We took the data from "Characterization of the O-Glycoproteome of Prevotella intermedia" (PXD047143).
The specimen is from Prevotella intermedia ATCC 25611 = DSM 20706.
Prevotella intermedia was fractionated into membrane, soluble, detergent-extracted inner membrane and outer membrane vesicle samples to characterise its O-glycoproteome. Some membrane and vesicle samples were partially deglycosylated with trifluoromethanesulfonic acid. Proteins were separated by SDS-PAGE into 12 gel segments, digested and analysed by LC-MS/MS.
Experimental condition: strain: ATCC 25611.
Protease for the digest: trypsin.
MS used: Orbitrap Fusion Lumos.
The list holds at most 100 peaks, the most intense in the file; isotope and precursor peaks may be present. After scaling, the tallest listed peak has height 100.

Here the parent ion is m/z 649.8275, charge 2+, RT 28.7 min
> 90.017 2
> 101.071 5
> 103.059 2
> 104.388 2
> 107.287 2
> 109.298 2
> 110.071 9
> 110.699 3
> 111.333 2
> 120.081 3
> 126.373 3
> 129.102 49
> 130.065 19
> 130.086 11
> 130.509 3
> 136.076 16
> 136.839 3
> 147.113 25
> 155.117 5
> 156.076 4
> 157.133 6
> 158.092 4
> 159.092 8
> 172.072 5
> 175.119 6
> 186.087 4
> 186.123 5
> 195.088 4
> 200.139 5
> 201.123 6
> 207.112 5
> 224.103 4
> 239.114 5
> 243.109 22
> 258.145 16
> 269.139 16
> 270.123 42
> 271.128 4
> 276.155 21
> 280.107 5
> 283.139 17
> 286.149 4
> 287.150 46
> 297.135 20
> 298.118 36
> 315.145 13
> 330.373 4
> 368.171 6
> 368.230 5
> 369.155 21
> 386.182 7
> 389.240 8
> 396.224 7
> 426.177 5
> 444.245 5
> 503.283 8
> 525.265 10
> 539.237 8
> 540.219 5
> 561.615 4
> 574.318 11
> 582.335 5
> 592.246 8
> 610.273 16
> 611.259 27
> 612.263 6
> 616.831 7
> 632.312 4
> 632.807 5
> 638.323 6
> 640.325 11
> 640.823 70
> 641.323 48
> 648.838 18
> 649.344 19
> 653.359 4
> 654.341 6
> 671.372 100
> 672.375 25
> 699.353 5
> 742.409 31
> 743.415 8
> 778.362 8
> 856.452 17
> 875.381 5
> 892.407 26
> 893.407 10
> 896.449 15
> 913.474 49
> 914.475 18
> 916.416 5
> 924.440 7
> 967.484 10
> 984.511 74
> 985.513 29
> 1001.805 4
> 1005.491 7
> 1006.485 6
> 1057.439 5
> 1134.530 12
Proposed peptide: QWAGNAPANIEK, probability 99%
Modified residues: none
Error: -0.8 ppm
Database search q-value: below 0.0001
Peaks accounted for:
* 101.071 = a1+
* 129.102 = y1-H2O+
* 130.086 = y1-NH3+
* 147.113 = y1+
* 158.092 = int(NA-CO)
* 159.092 = Imm-W
* 172.072 = int(GN)
* 186.087 = int(NA)
* 243.109 = int(AGN)
* 258.145 = y2-H2O+
* 276.155 = y2+
* 283.139 = int(NAP)
* 287.150 = a2+
* 297.135 = b2-H2O+
* 298.118 = b2-NH3+
* 315.145 = b2+
* 368.171 = b3-H2O+
* 369.155 = b3-NH3+
* 386.182 = b3+
* 389.240 = y3+
* 396.224 = int(PANI)
* 426.177 = b4-NH3+
* 503.283 = y4+
* 525.265 = int(PANIE)
* 539.237 = b5-H2O+
* 540.219 = b5-NH3+
* 574.318 = y5+
* 610.273 = b6-H2O+
* 611.259 = b6-NH3+
* 612.263 = b6-NH3+ M+1
* 640.823 = precursor-H2O++
* 641.323 = precursor-H2O++ M+1
* 653.359 = y6-H2O+
* 654.341 = y6-NH3+
* 671.372 = y6+
* 672.375 = y6+ M+1
* 742.409 = y7+
* 743.415 = y7+ M+1
* 778.362 = b8-H2O+
* 856.452 = y8+
* 892.407 = b9-H2O+
* 893.407 = b9-H2O+ M+1
* 896.449 = y9-NH3+
* 913.474 = y9+
* 914.475 = y9+ M+1
* 967.484 = y10-NH3+
* 984.511 = y10+
* 985.513 = y10+ M+1
* 1005.491 = b10-H2O+
* 1006.485 = b10-H2O+ M+1
* 1134.530 = b11-H2O+